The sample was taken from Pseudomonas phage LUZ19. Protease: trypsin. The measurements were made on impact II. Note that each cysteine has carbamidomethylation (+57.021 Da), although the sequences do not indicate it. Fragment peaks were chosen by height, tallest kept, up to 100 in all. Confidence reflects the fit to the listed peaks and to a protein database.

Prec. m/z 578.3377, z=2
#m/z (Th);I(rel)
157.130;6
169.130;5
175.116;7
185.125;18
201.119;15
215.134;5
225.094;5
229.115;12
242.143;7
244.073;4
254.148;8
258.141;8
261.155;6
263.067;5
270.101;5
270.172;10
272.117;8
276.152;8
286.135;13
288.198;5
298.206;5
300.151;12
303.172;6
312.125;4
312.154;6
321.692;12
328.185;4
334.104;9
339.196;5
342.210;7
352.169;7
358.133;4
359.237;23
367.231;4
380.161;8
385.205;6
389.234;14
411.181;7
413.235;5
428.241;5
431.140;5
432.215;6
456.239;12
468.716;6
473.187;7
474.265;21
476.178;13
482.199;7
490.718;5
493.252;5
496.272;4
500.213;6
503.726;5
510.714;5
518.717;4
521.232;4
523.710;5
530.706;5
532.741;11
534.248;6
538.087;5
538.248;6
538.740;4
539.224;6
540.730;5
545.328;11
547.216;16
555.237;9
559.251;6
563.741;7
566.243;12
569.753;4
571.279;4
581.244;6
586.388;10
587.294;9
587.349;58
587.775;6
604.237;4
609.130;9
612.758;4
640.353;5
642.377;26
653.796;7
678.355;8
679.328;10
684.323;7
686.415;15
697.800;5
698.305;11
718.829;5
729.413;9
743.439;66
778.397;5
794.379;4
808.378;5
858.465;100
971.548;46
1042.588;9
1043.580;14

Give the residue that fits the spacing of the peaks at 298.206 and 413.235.
Spacing 115.029 -> aspartate (D), residue mass 115.027.

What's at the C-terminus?
Arginine, R.

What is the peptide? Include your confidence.
1. LALDGVLDAIR, probability 99%

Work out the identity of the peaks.
a2+: 157.130
y1+: 175.116
b2+: 185.125
y2+: 288.198
b3+: 298.206
internal ALD: 300.151
internal VLD: 328.185
y3-NH3+: 342.210
y3+: 359.237
internal LDGV: 385.205
b4+: 413.235
y4+: 474.265
y5+: 587.349
y6+: 686.415
y7+: 743.439
y8+: 858.465
y9+: 971.548
y10+: 1042.588

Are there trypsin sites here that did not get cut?
None.

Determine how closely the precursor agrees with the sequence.
By calculation the m/z is 578.3402, which means an error of -4.4 ppm.

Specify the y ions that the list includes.
y1, y2, y3, y4, y5, y6, y7, y8, y9 and y10.